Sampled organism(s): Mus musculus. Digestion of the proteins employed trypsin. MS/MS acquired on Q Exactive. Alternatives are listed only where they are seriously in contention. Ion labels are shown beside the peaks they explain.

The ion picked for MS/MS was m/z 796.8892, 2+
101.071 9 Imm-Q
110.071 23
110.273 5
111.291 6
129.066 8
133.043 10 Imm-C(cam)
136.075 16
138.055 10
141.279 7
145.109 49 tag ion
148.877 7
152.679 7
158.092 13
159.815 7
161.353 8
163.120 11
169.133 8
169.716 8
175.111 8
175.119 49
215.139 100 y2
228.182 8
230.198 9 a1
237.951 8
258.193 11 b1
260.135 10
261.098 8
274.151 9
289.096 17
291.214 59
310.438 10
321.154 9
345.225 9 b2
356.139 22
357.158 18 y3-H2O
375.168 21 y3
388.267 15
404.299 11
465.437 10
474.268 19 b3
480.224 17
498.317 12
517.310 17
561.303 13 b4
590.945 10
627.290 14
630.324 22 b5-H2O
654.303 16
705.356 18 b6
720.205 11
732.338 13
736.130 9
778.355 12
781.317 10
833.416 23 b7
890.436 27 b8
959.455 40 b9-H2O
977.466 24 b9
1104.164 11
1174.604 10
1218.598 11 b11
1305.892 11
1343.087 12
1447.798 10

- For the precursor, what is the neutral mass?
  1591.764 Da = 2 × (m/z − 1.00728).

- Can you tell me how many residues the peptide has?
  14 amino acid residues.

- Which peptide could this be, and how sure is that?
  1. [+144.1021]-LSESSGQGSIQC[+57.0215]PV (99%)

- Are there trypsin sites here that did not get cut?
  The peptide contains none.

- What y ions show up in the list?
  y2 and y3.

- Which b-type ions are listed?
  b1, b2, b3, b4, b6, b7, b8, b9 and b11.

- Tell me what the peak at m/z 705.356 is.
  m/z 705.356 = b6; the first 6 residues (LSESSG), charge 1+.